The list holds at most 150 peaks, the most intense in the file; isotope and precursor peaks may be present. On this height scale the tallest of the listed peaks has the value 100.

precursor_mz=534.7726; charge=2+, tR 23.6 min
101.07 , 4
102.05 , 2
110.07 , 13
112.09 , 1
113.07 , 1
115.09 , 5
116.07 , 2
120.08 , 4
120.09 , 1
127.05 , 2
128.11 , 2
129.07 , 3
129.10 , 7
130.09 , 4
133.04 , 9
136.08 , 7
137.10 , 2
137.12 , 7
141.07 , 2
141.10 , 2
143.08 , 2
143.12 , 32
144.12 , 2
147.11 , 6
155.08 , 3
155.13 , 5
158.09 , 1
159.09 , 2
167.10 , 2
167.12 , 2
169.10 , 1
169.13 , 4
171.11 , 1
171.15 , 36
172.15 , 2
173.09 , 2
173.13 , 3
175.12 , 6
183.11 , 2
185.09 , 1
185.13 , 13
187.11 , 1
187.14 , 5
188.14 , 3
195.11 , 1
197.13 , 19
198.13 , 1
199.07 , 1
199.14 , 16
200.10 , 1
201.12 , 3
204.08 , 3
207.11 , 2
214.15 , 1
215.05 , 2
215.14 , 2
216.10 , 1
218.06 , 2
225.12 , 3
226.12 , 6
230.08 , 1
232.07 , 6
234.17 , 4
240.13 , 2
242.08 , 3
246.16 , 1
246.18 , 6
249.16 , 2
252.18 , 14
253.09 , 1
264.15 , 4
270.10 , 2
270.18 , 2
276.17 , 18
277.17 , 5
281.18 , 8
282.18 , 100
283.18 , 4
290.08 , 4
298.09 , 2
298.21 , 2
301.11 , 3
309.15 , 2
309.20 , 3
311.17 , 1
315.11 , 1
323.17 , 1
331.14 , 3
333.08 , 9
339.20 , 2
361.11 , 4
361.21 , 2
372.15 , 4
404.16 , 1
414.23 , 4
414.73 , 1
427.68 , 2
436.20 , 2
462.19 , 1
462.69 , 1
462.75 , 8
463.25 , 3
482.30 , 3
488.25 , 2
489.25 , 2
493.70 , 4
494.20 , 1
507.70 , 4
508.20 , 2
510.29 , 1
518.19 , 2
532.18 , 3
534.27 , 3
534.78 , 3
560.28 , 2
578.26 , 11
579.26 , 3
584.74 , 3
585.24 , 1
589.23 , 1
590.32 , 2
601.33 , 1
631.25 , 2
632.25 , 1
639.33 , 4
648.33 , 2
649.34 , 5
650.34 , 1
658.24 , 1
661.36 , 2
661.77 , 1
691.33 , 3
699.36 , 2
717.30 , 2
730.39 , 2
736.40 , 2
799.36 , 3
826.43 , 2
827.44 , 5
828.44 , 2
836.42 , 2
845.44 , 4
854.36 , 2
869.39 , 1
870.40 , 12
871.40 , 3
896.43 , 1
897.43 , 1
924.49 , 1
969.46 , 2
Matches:
1. VVAC[Carbamidomethyl]ELDPR[Label:13C(6)15N(4)] (prob. 0.99)
PTMs: carbamidomethylation on C4 and a heavy SILAC label on R9
Elemental formula: C38[13C]6H75N9[15N]4O15S
Calculated mass: 1067.5309 Da
Protein: Dimethyladenosine transferase (DIMT1, Q9UNQ2)
Observed mass: 1067.531 Da
Fragment assignments: Imm-E 102.05, Imm-C(cam) 133.04, y(1)-H2O 167.12, a(2) 171.15, a(2) M+1 172.15, y(1) 185.13, b(2) 199.14, b(3) 270.18, y(2) 282.18, y(2) M+1 283.18, VAC[Carbamidomethyl] internal 331.14, AC[Carbamidomethyl]E internal 361.11, y(4) 510.29, C[Carbamidomethyl]ELD internal 518.19, y(5) 639.33, y(6) 799.36, y(7) 870.40, y(7) M+1 871.40, y(8) 969.46

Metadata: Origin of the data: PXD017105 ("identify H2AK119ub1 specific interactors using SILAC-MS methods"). Taxon: Homo sapiens. Protease: trypsin. Setup: Q Exactive, HCD.